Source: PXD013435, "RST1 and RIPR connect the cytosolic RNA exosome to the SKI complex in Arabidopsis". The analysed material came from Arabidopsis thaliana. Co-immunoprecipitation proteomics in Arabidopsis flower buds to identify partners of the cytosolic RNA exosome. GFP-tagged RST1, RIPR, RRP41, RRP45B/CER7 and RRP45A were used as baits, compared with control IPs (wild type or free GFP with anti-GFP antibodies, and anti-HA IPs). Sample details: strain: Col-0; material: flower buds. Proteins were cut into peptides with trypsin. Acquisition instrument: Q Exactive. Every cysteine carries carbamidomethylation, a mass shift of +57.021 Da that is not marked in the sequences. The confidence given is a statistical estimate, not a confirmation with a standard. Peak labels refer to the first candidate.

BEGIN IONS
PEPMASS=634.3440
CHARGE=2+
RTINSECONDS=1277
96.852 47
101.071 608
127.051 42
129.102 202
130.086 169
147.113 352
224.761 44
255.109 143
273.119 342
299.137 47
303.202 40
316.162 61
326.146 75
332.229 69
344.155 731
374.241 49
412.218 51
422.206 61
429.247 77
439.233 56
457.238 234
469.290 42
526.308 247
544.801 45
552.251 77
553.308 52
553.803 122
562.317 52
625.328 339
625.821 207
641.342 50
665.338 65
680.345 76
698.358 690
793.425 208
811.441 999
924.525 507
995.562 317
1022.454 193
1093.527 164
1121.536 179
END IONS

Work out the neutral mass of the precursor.
With 1.00728 as the proton mass, (m/z − 1.00728) × 2 = 1266.673 Da.

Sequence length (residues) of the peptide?
Number of residues: 13.

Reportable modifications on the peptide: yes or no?
No reportable modification.

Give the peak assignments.
y1 (147.113), y3 (332.229), y4 (469.290), y5 (526.308), y6 (641.342), y7 (698.358), y8 (811.441), y9 (924.525), y10 (995.562), y11^2 (562.317), b3 (273.119), b4 (344.155), b5 (457.238), y1-H2O (129.102), y1-NH3 (130.086), y7-H2O (680.345), y8-H2O (793.425), y11-NH3^2 (553.803), b2-H2O (127.051), b3-H2O (255.109), b4-H2O (326.146), b5-H2O (439.233), a4 (316.162), a5 (429.247), precursor-NH3^2 (625.821), Imm-Q (101.071)

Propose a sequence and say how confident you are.
GSQAILGDGHGKK
Confidence: 99%

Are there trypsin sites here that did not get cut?
1 skipped, after K12.

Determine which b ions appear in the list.
b3, b4 and b5.